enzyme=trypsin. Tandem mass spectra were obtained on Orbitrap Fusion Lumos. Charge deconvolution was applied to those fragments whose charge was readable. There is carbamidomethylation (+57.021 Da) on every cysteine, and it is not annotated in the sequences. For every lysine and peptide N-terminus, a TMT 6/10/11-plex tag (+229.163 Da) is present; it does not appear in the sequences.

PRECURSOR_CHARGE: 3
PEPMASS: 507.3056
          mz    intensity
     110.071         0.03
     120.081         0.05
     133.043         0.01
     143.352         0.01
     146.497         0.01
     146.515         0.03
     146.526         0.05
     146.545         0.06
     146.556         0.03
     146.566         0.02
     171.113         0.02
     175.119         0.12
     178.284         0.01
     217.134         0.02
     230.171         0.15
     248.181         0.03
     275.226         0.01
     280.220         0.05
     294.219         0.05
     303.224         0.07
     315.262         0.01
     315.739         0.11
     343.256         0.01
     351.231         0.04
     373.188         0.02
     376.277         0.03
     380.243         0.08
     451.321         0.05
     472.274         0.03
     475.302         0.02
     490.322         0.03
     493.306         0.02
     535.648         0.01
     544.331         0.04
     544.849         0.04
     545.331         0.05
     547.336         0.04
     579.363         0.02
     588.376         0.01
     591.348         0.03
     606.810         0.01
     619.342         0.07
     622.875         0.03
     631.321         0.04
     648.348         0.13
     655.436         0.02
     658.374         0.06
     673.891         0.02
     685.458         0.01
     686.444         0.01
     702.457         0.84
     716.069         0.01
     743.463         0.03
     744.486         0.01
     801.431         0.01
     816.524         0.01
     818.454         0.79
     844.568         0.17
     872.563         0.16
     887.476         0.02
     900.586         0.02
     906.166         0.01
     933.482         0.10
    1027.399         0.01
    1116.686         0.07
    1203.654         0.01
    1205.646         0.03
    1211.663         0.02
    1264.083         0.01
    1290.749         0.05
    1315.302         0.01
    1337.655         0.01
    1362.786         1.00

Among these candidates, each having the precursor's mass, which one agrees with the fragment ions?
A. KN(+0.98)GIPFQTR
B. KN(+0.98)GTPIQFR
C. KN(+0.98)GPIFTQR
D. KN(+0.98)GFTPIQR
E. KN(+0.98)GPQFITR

KN(+0.98)GIPFQTR, option A. Matches (b and y ions) = 10 for A, 6 for B, 7 for C, 6 for D and 7 for E.

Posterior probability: 99%
What each peak is: 175.119 (y1) | 648.348 (y5) | 818.454 (y7) | 933.482 (y8) | 294.219 (b1++) | 702.457 (b2) | 380.243 (b3++) | 872.563 (b4) | 1116.686 (b6) | 622.875 (b7++) | 631.321 (y5-NH3) | 801.431 (y7-NH3) | 844.568 (a4) | 171.113 (int GI) | 373.188 (int PFQ) | 120.081 (imm F) | 230.171 (intact tag)